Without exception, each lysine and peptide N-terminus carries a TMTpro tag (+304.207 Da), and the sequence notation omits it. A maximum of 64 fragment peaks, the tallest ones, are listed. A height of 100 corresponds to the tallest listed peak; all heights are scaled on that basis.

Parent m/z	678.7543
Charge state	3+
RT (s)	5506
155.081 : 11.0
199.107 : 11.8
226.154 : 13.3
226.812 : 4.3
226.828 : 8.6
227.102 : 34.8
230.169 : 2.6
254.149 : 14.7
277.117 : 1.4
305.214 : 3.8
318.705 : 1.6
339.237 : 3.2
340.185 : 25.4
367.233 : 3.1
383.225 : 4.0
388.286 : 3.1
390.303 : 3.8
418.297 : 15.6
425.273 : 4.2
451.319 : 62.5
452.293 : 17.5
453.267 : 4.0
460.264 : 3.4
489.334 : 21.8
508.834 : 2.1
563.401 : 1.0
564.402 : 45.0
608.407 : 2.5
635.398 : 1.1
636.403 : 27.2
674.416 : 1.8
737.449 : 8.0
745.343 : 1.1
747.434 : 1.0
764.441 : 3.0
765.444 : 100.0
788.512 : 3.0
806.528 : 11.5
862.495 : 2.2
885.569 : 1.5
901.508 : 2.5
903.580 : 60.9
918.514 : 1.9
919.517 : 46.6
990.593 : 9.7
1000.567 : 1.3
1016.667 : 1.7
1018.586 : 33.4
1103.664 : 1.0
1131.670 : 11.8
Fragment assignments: 155.081 -> internal-PG, 199.107 -> internal-EP-CO, 227.102 -> internal-EP, 254.149 -> internal-PGV, 277.117 -> internal-FE, 305.214 -> intact tag, 340.185 -> internal-IPE, 367.233 -> internal-PGVI, 390.303 -> a1, 418.297 -> b1, 451.319 -> y1, 452.293 -> y5++, 453.267 -> internal-IPEL, 489.334 -> b2, 508.834 -> y6++, 564.402 -> y2, 608.407 -> a3, 636.403 -> b3, 737.449 -> a4, 747.434 -> b4-H2O, 765.444 -> b4, 788.512 -> y4-H2O, 806.528 -> y4, 862.495 -> b5, 885.569 -> y5-H2O, 901.508 -> b6-H2O, 903.580 -> y5, 919.517 -> b6, 990.593 -> a7, 1000.567 -> b7-H2O, 1016.667 -> y6, 1018.586 -> b7, 1131.670 -> b8
Match: LAFEPGVIPELLK - very high, 99%
Mods: only the fixed ones
Molecular formula: C85[13C]14H162N16[15N]4O24
Calculated monoisotopic mass: 2033.2422 Da
Error: -0.6 ppm
Explained intensity: 91%
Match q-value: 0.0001
Measured neutral mass: 2033.241 Da

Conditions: Digested with trypsin. Instrument for these spectra: Orbitrap Fusion Lumos.